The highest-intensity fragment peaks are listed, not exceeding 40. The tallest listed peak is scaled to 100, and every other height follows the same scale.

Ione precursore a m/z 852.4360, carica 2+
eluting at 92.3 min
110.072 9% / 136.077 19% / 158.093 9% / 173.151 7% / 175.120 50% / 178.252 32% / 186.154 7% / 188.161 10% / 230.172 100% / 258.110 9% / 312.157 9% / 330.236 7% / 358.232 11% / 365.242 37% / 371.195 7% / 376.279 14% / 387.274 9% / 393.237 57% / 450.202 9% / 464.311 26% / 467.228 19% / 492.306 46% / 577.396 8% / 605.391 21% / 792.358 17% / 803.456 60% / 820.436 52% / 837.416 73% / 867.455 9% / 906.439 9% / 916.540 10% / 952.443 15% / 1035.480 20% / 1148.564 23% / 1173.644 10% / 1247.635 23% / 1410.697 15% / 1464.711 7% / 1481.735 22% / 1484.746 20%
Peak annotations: 175.12: y1 +R | 467.23: y3 +YE | 837.42: y6 +IQE | 952.44: y7 +D | 393.24: b1 +[TMT6plex]-Y | 492.31: b2 +V | 605.39: b3 +L | 867.46: b5 +M[Oxidation]D | 158.09: y1-NH3 | 450.20: y3-NH3 | 1035.48: y8-CH4SO | 1148.56: y9-CH4SO | 1247.64: y10-CH4SO | 803.46: b5-CH4SO | 916.54: b6-CH4SO | 1173.64: b8-CH4SO | 365.24: a1 | 464.31: a2 | 577.40: a3 | 820.44: precursor-CH4SO 2+ | 258.11: int. QE | 371.20: int. IQE | 136.08: imm. Y | 230.17: cleaved tag
First choice: [TMT6plex]-YVLM[Oxidation]DIQEYER (high, 99%)
PTMs: a TMT 6/10/11-plex tag on the N-terminus and oxidation on M4
Chemical formula: C73[13C]4H119N16[15N]O24S
Calculated monoisotopic mass: 1702.8439 Da
Precursor error: +7.9 ppm
Protein: Antitoxin (Dhaf_3301, B8G2G9)
Taxon: Desulfitobacterium hafniense
Precursor neutral mass: 1702.857 Da
Order not fixed by the main ion series: I6-E8, Y9-E10

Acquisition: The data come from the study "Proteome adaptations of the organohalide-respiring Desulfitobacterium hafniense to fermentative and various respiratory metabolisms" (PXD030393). The sample was sourced from Desulfitobacterium hafniense DCB-2. Sample conditions: strain: DCB-2; material: cells; extract: OFF-Gel peptide fraction; fraction: 01. Digest: trypsin. Fragmentation: HCD; instrument: Orbitrap Fusion Lumos.